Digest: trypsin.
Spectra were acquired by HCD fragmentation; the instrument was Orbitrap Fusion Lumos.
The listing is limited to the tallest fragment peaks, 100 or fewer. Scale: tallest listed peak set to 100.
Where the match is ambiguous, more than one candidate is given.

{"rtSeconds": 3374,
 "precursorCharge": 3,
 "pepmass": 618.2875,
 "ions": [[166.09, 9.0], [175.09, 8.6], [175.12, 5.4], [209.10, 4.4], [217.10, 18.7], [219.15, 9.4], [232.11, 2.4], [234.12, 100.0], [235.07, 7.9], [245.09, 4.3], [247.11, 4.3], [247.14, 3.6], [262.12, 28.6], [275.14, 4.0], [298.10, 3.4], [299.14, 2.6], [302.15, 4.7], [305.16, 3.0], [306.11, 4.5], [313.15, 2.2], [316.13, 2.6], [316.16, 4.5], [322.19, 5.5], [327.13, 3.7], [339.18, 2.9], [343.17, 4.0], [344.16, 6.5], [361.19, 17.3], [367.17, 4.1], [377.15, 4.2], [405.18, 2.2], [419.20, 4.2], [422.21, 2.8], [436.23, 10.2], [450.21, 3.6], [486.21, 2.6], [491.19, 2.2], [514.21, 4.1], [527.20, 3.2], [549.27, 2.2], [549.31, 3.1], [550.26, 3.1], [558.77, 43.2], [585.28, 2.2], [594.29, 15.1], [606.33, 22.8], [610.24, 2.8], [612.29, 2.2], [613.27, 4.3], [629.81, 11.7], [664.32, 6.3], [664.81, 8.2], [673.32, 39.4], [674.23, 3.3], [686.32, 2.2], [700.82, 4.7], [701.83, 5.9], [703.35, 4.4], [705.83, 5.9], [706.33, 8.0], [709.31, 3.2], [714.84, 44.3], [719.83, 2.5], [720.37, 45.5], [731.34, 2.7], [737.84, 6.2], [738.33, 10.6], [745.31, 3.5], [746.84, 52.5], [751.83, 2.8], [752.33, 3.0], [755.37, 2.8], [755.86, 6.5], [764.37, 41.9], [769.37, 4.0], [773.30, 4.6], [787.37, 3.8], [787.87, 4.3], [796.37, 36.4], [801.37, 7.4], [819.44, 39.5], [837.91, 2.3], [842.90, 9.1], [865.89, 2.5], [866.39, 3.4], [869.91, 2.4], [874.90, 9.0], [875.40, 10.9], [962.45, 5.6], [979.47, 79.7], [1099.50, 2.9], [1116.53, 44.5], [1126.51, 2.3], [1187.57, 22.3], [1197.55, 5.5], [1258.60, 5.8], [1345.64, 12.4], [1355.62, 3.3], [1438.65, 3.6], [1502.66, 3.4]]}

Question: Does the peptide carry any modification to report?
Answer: Yes - oxidation on M4 and carbamidomethylation on C9.

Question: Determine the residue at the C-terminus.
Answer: It is arginine (R).

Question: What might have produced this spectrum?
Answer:
#1 NFVM[+15.9949]SAAHC[+57.0215]VNGLNFR	99%

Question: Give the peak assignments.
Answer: y1 at 175.12, int(AH) at 209.10, int(FV-CO) at 219.15, a2 at 234.12, int(M[+15.9949]S) at 235.07, b2-NH3 at 245.09, int(VM[+15.9949]) at 247.11, int(FV) at 247.14, b2 at 262.12, int(HC[+57.0215]) at 298.10, y2-NH3 at 305.16, int(M[+15.9949]SA) at 306.11, y2 at 322.19, b3-H2O at 343.17, b3-NH3 at 344.16, b3 at 361.19, int(SAAH) at 367.17, int(M[+15.9949]SAA) at 377.15, int(VM[+15.9949]SA) at 405.18, y3-NH3 at 419.20, y3 at 436.23, b4-NH3 at 491.19, y4 at 549.31, y9-NH3 2+ at 550.26, y9 2+ at 558.77, y10 2+ at 594.29, y5 at 606.33, precursor-H2O 3+ at 612.29, y11 2+ at 629.81, y12-H2O 2+ at 664.32, y12-NH3 2+ at 664.81, y12 2+ at 673.32, y6-NH3 at 703.35, y13-CH4SO 2+ at 714.84, y6 at 720.37, y13-H2O 2+ at 737.84, y13-NH3 2+ at 738.33, y13 2+ at 746.84, y14-CH4SO 2+ at 764.37, y14-H2O 2+ at 787.37, y14-NH3 2+ at 787.87, y14 2+ at 796.37, y7 at 819.44, y15-CH4SO 2+ at 837.91, y15 2+ at 869.91, y8-NH3 at 962.45, y8 at 979.47, y9-NH3 at 1099.50, y9 at 1116.53, y10 at 1187.57, y11 at 1258.60, y12 at 1345.64

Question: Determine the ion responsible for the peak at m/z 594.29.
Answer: The peak at m/z 594.29 is assigned to y10 2+, which represents the last 10 residues (AHCVNGLNFR), charge 2+.

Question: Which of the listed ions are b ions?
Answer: b2 and b3.

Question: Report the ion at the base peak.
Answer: At m/z 234.12 the ion is a2, which denotes the first 2 residues (NF), charge 1+, minus CO.